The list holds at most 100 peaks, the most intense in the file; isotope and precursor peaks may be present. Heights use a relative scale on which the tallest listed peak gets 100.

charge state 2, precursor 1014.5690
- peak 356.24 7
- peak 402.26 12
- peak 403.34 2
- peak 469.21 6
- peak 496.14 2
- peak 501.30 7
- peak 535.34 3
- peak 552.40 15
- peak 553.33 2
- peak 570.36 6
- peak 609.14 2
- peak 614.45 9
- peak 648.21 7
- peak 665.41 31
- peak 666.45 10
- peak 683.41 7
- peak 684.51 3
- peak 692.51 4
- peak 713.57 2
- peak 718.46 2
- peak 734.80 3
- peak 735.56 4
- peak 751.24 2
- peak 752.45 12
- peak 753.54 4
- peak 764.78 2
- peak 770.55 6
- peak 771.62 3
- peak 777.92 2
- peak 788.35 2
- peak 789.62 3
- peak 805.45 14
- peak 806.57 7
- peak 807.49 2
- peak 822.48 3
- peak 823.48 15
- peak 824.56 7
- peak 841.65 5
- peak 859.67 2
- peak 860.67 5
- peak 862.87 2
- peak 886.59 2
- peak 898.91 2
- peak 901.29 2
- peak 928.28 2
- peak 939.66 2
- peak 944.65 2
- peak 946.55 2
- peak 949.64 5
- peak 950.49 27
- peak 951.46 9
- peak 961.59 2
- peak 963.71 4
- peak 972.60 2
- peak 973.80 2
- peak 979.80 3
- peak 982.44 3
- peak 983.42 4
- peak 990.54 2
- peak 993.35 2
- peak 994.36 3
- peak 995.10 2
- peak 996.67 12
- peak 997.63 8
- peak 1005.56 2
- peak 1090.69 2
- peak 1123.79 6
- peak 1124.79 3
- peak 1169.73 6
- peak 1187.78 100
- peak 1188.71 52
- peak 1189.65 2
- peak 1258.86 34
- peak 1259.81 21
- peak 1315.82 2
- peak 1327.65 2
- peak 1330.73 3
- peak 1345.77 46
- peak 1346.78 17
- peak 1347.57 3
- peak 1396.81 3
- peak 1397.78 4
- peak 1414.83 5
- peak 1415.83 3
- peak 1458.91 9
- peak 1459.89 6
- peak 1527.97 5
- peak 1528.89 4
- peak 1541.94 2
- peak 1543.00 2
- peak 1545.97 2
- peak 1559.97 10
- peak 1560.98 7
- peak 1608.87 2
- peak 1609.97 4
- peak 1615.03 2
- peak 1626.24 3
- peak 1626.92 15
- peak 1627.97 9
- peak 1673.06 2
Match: (+57.02)-ANLLTLSAPEM(+15.99)TVLVGGLR
How sure: leaning, 80%
Neutral mass: 2027.123 Da
Ion assignments: y11 = 1187.78, y11 isotope = 1188.71, y13 = 1345.77, y12 = 1258.86, b6-H2O = 665.41, y18^2 = 950.49, y12 isotope = 1259.81, y13 isotope = 1346.78, b8-H2O = 823.48, b15 = 1626.92, b5-H2O = 552.40, y4 = 402.26, b7-H2O = 752.45, y15 = 1559.97, y14 = 1458.91, b15 isotope = 1627.97, y6 = 614.45, y5 = 501.30, b3 = 356.24, b6 = 683.41, y15 isotope = 1560.98, y14 isotope = 1459.89, b7 = 770.55, y11-H2O = 1169.73, b5 = 570.36, b13 = 1414.83, b14 = 1527.97, b8 = 841.65, b14 isotope = 1528.89, b15-NH3 = 1609.97, b13-NH3 = 1397.78, b6 isotope = 684.51, b13 isotope = 1415.83, b7 isotope = 771.62, b13-H2O = 1396.81, y15-H2O = 1541.94, y4 isotope = 403.34, b15-H2O = 1608.87, b12 = 1315.82, y7 = 713.57, y9 = 961.59, y10 = 1090.69, y15-H2O isotope = 1543.00, y16 = 1673.06, y9-NH3 = 944.65

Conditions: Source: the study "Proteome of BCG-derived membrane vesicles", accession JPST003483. The sample comes from Mycobacterium tuberculosis variant bovis BCG. Sample conditions: strain: BCG; material: membrane vesicles; extract: SDS-PAGE in-gel tryptic digest. Enzyme: trypsin. Tandem mass spectra were obtained on LTQ Orbitrap Velos Pro. Low-resolution MS/MS; allow 0.5 m/z on fragment masses.